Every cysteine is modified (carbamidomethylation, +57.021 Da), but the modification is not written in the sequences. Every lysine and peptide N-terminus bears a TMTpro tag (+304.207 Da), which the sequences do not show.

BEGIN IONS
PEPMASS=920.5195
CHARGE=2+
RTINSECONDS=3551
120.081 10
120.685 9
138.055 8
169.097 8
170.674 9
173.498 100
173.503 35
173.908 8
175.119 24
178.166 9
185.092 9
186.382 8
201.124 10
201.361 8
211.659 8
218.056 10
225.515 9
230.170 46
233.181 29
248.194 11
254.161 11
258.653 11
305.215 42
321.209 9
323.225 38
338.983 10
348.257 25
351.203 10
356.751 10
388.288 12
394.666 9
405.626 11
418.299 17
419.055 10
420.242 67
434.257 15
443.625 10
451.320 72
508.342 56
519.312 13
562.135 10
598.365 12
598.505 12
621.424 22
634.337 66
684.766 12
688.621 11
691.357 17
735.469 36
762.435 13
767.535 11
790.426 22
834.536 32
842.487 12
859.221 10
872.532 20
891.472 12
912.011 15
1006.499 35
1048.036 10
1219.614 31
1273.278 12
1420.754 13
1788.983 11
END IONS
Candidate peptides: {"DVDGVTDVNLGK": 0.99}
Error: +0.5 ppm; Matched intensity: 43%; Protein: Monofunctional C1-tetrahydrofolate synthase, mitochondrial (Mthfd1l, B2GUZ3); Residues: 177-188; Protein's organism: Rattus norvegicus
Fragment ions:
305.22,intact tag
420.24,b1
451.32,y1
508.34,y2
519.31,b2
621.42,y3
634.34,b3
691.36,b4
735.47,y4
762.44,a5
790.43,b5
834.54,y5
891.47,b6
912.01,parent-NH3 2+
1006.50,b7
1219.61,b9

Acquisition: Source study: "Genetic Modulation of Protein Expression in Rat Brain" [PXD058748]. Species of origin: Rattus norvegicus. The sample: material: whole brain. The peptides result from digestion with trypsin. Recorded with HCD fragmentation (instrument: Orbitrap Fusion).